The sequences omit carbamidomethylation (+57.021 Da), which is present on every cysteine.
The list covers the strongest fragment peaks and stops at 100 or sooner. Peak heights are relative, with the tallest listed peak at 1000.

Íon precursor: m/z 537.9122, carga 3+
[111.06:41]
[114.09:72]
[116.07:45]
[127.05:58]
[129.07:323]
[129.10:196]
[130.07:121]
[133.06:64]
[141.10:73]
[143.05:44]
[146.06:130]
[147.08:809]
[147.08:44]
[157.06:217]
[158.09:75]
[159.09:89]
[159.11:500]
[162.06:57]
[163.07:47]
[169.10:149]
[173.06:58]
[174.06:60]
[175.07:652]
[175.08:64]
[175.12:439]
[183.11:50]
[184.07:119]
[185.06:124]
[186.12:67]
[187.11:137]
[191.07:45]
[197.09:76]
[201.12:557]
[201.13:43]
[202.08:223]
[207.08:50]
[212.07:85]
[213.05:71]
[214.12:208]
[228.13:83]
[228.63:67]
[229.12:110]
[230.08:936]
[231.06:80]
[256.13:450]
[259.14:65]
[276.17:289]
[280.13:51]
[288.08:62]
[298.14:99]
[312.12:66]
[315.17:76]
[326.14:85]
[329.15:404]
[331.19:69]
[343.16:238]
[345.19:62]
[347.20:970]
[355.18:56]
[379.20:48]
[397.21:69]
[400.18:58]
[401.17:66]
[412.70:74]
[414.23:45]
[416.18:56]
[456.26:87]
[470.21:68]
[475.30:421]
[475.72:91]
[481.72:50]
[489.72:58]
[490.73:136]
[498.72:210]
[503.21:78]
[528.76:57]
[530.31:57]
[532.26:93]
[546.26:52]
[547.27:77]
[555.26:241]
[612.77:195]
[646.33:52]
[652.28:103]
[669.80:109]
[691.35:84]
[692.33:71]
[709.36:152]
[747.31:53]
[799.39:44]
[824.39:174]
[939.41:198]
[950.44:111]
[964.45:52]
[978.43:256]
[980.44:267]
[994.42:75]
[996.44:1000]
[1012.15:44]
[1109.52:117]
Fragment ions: -
Proposed sequence: none found
Precursor neutral mass: 1610.715 Da

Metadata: Organism of origin: Homo sapiens. Sample details: strain: HEK293T; material: cell lysate pulldown; extract: neutravidin affinity pulldown. Peptides were generated by digestion with trypsin. Acquired on Orbitrap Exploris 480. Fragment peaks have been charge-reduced to 1+ wherever their charge could be determined.